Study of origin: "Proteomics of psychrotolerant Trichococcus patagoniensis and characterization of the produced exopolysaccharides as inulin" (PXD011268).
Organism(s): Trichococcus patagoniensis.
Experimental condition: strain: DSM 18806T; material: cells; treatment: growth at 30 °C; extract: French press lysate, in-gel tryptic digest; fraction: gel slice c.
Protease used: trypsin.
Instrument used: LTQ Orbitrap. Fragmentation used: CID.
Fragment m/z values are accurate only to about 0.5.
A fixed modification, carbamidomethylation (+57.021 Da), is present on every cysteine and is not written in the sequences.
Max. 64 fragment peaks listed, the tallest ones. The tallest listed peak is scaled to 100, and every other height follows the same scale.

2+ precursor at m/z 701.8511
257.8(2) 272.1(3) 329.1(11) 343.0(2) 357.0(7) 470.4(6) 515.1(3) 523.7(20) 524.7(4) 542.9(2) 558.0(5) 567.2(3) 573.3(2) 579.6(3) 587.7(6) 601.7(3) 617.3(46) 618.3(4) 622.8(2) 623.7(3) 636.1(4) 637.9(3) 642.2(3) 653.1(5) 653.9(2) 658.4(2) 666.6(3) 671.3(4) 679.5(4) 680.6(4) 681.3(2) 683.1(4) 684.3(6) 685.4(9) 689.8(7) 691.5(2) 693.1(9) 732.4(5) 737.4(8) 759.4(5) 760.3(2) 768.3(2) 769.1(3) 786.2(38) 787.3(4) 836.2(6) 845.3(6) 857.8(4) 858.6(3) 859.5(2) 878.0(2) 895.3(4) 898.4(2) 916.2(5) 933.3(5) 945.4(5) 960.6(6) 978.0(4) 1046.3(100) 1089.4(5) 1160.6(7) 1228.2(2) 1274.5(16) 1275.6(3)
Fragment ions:
272.1	y2
617.3	y5
732.4	y6
845.3	y7
1089.4	y9
1160.6	y10
1274.5	y11
671.3	b6
786.2	b7
933.3	b8
768.3	b7-H2O
693.1	p-H2O++
618.3	y5 13C
787.3	b7 13C
1275.6	y11 13C
Proposed peptide: KNAEDIDFPTPR
Confidence: firm, 99%
Elemental formula: C61H95N17O21; Monoisotopic mass: 1401.6888 Da; Bond coverage: 8 of 11; Protein match: Glycosyl transferase family 1 (C8U37_10243, A0A2T5IQ76); Position in protein: 242-253; Species: Trichococcus patagoniensis; Neutral mass: 1401.688 Da